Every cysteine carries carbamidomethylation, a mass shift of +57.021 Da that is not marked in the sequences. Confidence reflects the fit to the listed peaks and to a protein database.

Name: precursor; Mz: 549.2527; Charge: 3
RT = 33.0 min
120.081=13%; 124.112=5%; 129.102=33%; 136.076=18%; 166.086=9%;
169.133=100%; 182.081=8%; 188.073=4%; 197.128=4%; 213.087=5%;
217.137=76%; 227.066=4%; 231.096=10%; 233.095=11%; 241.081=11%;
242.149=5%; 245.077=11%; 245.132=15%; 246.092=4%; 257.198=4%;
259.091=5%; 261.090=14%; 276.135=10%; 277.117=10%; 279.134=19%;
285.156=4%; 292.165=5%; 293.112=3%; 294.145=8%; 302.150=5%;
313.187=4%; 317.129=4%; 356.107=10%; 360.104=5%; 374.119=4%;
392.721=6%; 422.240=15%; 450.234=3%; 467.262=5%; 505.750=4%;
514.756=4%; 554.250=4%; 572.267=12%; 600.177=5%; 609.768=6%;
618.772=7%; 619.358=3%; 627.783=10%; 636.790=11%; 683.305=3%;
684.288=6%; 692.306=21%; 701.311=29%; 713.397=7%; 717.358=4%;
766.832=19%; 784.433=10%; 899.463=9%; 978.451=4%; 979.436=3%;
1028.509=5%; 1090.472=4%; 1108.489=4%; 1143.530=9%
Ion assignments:
166.086 → y1 +F
294.145 → y2 +Q
422.240 → y3 +K
713.397 → y5 +YK
784.433 → y6 +A
392.721 → y6++
899.463 → y7 +D
450.234 → y7++
1028.509 → y8 +E
514.756 → y8++
1143.530 → y9 +D
572.267 → y9++
636.790 → y10++ +E
701.311 → y11++ +E
766.832 → y12++ +M
245.132 → b2 +LM
276.135 → y2-H2O
277.117 → y2-NH3
505.750 → y8-H2O++
627.783 → y10-H2O++
692.306 → y11-H2O++
217.137 → a2
227.066 → int ED-H2O
231.096 → int EE-CO
233.095 → int ME-CO
241.081 → int EE-H2O
245.077 → int ED
257.198 → int KK
259.091 → int EE
261.090 → int ME
292.165 → int YK
356.107 → int EED-H2O
360.104 → int DED
374.119 → int EED
120.081 → immonium F
136.076 → immonium Y
Suggested sequence: LMEEDEDAYKKQF
Confidence: 99%
Mods: none
Elemental formula: C72H108N16O26S
Monoisotopic mass: 1644.7341 Da
Bonds covered: 11 of 12
Protein match: Large ribosomal subunit protein uL18 (RPL5, P46777)
Protein positions: 211-223
Protein's organism: Homo sapiens
Neutral mass: 1644.736 Da
Residues the ladder does not order: Y9-K10

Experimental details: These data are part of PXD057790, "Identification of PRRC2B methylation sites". Sample from Homo sapiens. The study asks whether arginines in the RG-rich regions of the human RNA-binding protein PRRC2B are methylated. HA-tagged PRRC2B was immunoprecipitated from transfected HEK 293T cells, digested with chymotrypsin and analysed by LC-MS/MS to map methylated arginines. Experimental condition: strain: HEK 293T; extract: chymotrypsin digest. Digestion: chymotrypsin. Spectra were recorded on Q Exactive using HCD fragmentation.